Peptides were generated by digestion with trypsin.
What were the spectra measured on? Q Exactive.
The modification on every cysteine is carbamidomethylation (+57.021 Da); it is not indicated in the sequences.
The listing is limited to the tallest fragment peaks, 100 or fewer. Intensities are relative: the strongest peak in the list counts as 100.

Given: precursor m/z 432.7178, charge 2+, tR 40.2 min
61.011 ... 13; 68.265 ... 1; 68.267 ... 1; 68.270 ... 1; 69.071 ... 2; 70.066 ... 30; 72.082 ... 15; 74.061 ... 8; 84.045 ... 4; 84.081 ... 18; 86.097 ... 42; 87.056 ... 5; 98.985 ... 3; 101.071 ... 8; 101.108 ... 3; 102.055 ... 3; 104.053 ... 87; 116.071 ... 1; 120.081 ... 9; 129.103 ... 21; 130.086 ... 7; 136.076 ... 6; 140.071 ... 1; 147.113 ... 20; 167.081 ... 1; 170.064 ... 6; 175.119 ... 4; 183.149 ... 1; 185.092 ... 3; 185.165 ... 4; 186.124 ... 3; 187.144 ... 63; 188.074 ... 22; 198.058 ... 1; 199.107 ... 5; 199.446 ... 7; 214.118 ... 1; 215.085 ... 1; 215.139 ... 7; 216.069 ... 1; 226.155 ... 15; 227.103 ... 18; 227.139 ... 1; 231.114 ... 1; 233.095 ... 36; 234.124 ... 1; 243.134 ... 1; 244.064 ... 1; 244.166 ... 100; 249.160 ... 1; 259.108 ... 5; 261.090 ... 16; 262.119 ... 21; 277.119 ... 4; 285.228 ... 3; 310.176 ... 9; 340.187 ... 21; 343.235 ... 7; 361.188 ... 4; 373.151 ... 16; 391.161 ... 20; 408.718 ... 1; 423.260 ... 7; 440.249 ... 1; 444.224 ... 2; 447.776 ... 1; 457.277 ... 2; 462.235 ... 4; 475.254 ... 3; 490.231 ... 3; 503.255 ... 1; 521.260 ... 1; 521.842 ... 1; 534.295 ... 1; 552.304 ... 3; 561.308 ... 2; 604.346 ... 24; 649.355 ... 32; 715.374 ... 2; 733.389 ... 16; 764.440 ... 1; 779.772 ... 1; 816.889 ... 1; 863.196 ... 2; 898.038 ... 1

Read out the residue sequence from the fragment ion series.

Since the precursor at m/z 432.7178 has charge 2+, its neutral mass is 863.421 Da.

y ions in order from the C-terminus, measured from water plus a proton (19.018):
y1 147.113: +128.095 = K
y2 244.166: +97.053 = P
y3 343.235: +99.069 = V
y4 457.277: +114.042 = N
y5 604.346: +147.069 = F
y6 733.389: +129.043 = E
Between the last y ion and the whole peptide (MH+): 131.04 = M

The assignment is MEFNVPK, and calculation gives its mass as 863.421 Da.

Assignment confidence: high, 99%
Ion assignments: 70.066 [imm. P], 72.082 [imm. V], 84.045 [imm. E-H2O], 84.081 [imm. K-NH3], 87.056 [imm. N], 101.108 [imm. K], 102.055 [imm. E], 104.053 [imm. M], 120.081 [imm. F], 129.103 [y1-H2O], 130.086 [y1-NH3], 147.113 [y1], 186.124 [internal NV-CO], 214.118 [internal NV], 226.155 [y2-H2O], 227.139 [y2-NH3], 233.095 [a2], 234.124 [internal FN-CO], 244.166 [y2], 259.108 [internal EF-H2O], 261.090 [b2], 262.119 [internal FN], 277.119 [internal EF], 343.235 [y3], 361.188 [internal FNV], 373.151 [internal EFN-H2O], 391.161 [internal EFN], 440.249 [y4-NH3], 457.277 [y4], 490.231 [internal EFNV], 604.346 [y5], 715.374 [y6-H2O], 733.389 [y6]